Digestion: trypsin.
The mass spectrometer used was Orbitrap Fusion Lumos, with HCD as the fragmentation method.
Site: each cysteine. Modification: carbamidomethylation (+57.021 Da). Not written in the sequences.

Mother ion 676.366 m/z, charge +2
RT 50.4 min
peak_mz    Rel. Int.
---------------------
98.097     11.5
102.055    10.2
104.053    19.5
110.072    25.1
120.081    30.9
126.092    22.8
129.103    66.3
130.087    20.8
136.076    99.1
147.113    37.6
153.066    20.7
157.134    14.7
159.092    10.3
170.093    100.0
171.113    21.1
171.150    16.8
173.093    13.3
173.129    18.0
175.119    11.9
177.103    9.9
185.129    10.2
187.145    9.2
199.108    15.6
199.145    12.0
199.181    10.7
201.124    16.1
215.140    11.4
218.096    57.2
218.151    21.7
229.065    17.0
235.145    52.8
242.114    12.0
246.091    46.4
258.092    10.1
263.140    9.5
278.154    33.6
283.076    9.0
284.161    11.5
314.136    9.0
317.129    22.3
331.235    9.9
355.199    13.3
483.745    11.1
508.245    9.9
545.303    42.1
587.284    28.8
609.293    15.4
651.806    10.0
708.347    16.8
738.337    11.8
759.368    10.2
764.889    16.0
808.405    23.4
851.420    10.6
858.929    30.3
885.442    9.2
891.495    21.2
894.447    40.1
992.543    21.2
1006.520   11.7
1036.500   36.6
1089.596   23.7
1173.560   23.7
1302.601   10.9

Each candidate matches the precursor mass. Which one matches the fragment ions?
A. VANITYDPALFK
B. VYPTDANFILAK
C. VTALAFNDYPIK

Final answer: B, VYPTDANFILAK. Counting the matched b and y ions gives 2 for A, 8 for B and 2 for C.

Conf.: secure
Assigned peaks: 120.081 immonium F; 129.103 y1-18; 130.087 y1-17; 136.076 immonium Y; 147.113 y1; 201.124 y2-17; 218.151 y2; 235.145 a2; 263.140 b2; 314.136 internal PTD; 331.235 y3; 545.303 y10^2+; 891.495 y8; 992.543 y9; 1089.596 y10